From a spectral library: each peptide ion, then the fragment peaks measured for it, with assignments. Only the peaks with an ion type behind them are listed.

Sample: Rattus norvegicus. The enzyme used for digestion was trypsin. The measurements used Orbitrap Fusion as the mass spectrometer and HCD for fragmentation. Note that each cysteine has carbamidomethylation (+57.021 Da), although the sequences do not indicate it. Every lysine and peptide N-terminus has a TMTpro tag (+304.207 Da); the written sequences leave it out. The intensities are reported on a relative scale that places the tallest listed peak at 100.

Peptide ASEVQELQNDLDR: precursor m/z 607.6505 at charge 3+
158.093 : 6.09 <y1-NH3>
175.119 : 46.04 <y1>
201.124 : 1.91 <int(EV-CO)>
228.135 : 4.86 <int(VQ)>
229.119 : 2.61 <int(EV)>
230.077 : 3.51 <int(ND)>
230.114 : 2.73 <int(QE-CO)>
242.150 : 4.39 <int(LQ)>
258.109 : 7.86 <int(QE)>
273.120 : 5.22 <y2-NH3>
290.146 : 6.10 <y2>
305.215 : 5.56 <tag ion>
348.257 : 4.90 <a1>
358.136 : 2.24 <int(QND)>
376.252 : 20.15 <b1>
403.231 : 22.91 <y3>
435.290 : 2.38 <a2>
445.274 : 8.03 <b2-H2O>
463.284 : 18.80 <b2>
501.232 : 2.13 <y4-NH3>
518.258 : 7.52 <y4>
564.332 : 17.85 <a3>
574.317 : 7.62 <b3-H2O>
592.327 : 100.00 <b3>
615.275 : 4.37 <y5-NH3>
632.301 : 17.09 <y5>
663.401 : 6.92 <a4>
691.396 : 28.76 <b4>
742.349 : 4.74 <y6-H2O>
743.330 : 8.86 <y6-NH3>
760.359 : 14.21 <y6>
819.453 : 6.82 <b5>
873.443 : 11.88 <y7>
948.497 : 3.03 <b6>
1002.487 : 8.76 <y8>
1113.522 : 2.08 <y9-NH3>
1114.520 : 2.62 <y9-NH3 iso1>
Match probability: 99%

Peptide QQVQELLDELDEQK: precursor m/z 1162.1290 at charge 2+
258.108 : 12.24 <int(QE)>
305.214 : 76.90 <tag ion>
405.278 : 19.50 <a1>
433.272 : 97.71 <b1>
451.319 : 100.00 <y1>
533.336 : 17.05 <a2>
561.331 : 85.67 <b2>
562.353 : 8.46 <y2-NH3>
579.378 : 30.47 <y2>
632.403 : 18.09 <a3>
660.399 : 58.23 <b3>
690.410 : 7.48 <y3-H2O>
708.420 : 40.64 <y3>
788.457 : 31.10 <b4>
823.446 : 23.24 <y4>
917.499 : 49.84 <b5>
936.531 : 10.43 <y5>
1030.583 : 25.74 <b6>
1065.573 : 13.46 <y6>
1143.667 : 8.60 <b7>
1180.599 : 11.86 <y7>
1181.602 : 15.26 <y7 iso1>
1258.696 : 17.14 <b8>
1293.683 : 13.75 <y8>
Match probability: 99%